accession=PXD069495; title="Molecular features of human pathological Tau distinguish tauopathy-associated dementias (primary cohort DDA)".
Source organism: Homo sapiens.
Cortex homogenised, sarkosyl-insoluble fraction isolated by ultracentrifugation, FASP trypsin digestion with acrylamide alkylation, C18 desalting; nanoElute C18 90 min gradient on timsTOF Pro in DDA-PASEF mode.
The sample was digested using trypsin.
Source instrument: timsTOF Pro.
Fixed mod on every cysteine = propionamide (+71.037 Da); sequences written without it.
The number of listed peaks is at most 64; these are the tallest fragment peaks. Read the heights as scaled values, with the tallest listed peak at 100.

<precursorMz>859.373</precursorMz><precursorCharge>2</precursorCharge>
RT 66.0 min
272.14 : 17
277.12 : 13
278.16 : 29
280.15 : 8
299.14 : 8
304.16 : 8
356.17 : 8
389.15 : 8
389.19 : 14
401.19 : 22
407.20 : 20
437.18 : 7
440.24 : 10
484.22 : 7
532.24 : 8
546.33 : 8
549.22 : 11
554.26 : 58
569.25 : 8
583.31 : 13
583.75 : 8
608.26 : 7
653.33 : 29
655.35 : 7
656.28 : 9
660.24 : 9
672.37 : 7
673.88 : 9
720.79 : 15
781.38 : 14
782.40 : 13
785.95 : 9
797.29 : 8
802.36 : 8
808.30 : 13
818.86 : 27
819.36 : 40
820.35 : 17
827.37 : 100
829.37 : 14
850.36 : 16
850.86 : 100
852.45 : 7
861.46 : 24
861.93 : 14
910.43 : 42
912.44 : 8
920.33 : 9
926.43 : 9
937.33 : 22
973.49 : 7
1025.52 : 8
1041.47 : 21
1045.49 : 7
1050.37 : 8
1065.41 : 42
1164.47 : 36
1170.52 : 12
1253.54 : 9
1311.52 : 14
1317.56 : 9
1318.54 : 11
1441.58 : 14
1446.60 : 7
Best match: unidentified
Measured neutral mass: 1716.731 Da